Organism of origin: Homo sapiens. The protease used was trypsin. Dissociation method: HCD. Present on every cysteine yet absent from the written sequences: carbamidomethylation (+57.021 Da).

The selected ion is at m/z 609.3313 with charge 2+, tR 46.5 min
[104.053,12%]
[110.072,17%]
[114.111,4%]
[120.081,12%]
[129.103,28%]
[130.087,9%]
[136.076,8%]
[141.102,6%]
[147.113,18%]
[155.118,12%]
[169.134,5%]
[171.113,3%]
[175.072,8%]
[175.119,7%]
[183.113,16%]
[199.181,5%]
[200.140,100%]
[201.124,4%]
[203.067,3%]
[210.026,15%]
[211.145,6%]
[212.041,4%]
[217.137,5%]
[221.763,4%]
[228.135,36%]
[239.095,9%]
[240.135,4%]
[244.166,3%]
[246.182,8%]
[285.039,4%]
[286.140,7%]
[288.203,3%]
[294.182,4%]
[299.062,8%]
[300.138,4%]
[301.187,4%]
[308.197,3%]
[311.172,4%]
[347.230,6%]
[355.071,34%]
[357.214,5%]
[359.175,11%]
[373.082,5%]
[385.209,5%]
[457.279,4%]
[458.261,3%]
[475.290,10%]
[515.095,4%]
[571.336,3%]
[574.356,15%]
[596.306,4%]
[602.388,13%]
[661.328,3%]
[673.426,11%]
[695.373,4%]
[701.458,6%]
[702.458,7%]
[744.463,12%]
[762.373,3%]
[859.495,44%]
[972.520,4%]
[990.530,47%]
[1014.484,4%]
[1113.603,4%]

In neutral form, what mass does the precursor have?
1216.648 Da, from (m/z − 1.00728) × 2.

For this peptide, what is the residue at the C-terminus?
Lysine (K)

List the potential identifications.
NLMN[+0.9840]AVVQTVK (secure, 99%)

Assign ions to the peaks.
200.140 (a2) | 990.530 (y9) | 859.495 (y8) | 228.135 (b2) | 129.103 (y1-H2O) | 147.113 (y1) | 183.113 (int(TV-H2O)) | 574.356 (y5) | 104.053 (Imm-M) | 744.463 (y7) | 359.175 (b3) | 673.426 (y6) | 475.290 (y4) | 130.087 (y1-NH3) | 246.182 (y2) | 286.140 (int(N[+0.9840]AV)) | 347.230 (y3) | 385.209 (int(N[+0.9840]AVV)) | 972.520 (y9-H2O) | 201.124 (int(TV)) | 457.279 (y4-H2O) | 171.113 (int(AV)) | 458.261 (y4-NH3)

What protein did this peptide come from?
Catenin alpha-1 (CTNNA1, P35221), residues 824 to 834 (shared; other genes: 1).

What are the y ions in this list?
y1, y2, y3, y4, y5, y6, y7, y8 and y9.